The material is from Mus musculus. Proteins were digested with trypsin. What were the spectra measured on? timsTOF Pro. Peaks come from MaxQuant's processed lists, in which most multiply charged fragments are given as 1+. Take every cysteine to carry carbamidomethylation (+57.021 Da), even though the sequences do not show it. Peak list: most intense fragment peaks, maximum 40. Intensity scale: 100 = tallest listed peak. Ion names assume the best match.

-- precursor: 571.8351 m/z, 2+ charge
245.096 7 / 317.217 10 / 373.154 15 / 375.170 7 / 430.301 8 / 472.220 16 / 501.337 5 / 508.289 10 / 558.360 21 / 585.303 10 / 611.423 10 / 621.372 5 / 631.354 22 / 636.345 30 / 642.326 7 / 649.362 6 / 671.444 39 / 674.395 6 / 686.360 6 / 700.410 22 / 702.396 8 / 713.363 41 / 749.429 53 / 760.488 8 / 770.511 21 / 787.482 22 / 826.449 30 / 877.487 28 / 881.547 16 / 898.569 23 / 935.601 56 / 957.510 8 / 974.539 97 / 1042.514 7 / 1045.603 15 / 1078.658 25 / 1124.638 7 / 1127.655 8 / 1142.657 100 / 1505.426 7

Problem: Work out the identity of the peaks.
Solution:
245.096,b2
317.217,y3
373.154,b3
375.170,internal M(+15.99)QV
430.301,y4
472.220,b4
501.337,y5
558.360,y6
585.303,b5
642.326,b6
649.362,b7-CH4SO
671.444,y7
713.363,b7
770.511,y8
826.449,b8
881.547,y9-NH3
898.569,y9
1045.603,y10
1142.657,p

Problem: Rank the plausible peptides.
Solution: PM(+15.99)QVIGALIGK
Reliability: secure, 99%

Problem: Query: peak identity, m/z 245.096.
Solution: Ion b2 is the peak at m/z 245.096: the first 2 residues (PM), charge 1+.

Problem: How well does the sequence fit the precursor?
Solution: Error in ppm: +2.4 (calculated m/z 571.8337).

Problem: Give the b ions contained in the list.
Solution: b2, b3, b4, b5, b6, b7 and b8.

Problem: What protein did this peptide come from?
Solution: COP9 signalosome complex subunit 6 (Cops6, O88545), residues 62 to 72.